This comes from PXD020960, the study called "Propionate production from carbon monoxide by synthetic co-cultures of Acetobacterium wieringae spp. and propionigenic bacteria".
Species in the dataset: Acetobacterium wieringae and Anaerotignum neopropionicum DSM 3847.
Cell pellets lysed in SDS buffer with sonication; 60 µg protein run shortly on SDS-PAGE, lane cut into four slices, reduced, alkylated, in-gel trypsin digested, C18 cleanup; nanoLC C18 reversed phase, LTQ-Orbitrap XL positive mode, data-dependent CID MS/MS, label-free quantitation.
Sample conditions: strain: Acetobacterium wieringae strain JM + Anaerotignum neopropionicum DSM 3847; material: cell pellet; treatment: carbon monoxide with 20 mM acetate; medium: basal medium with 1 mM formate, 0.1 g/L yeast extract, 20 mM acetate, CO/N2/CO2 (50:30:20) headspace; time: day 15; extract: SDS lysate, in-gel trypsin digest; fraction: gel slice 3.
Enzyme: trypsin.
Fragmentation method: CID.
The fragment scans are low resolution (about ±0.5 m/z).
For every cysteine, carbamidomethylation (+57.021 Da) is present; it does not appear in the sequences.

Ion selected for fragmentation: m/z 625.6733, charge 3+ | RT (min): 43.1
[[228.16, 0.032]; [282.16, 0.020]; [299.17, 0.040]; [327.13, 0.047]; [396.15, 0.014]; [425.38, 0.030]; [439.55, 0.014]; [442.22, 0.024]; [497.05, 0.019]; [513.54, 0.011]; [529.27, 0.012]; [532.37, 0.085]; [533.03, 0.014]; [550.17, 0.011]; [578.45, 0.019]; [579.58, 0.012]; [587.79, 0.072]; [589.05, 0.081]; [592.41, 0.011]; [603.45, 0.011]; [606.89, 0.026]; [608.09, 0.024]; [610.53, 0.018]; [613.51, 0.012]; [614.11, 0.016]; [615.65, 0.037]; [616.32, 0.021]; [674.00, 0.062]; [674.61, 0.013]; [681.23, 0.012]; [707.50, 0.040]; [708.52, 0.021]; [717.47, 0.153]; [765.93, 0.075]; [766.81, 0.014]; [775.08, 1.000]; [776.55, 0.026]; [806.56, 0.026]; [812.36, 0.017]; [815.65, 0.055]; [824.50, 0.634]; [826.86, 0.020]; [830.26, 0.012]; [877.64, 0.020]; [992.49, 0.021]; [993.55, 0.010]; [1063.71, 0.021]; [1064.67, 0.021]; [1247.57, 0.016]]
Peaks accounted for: 707.50: y6+, 806.56: y7+, 992.49: y9+, 1063.71: y10+, 532.37: y10++, 589.05: y11++, 674.00: y13++, 717.47: y14++, 775.08: y15++, 824.50: y16++, 587.79: y17+++, 606.89: y18+++, 228.16: b3+, 327.13: b4+, 442.22: b5+, 765.93: y15-H2O++, 815.65: y16-H2O++, 299.17: a4+, 708.52: y6+ iso1, 993.55: y9+ iso1
Peptide call: GGLVDSVALADAVEAGKFR, 99%
Molecular formula: C82H135N23O27
Matched intensity: 84%
Bonds covered: 11 of 18
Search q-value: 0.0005
From protein: D-lactate dehydrogenase (ldhA, A0A136WBX3)
Taxon: Anaerotignum neopropionicum
Observed mass: 1873.998 Da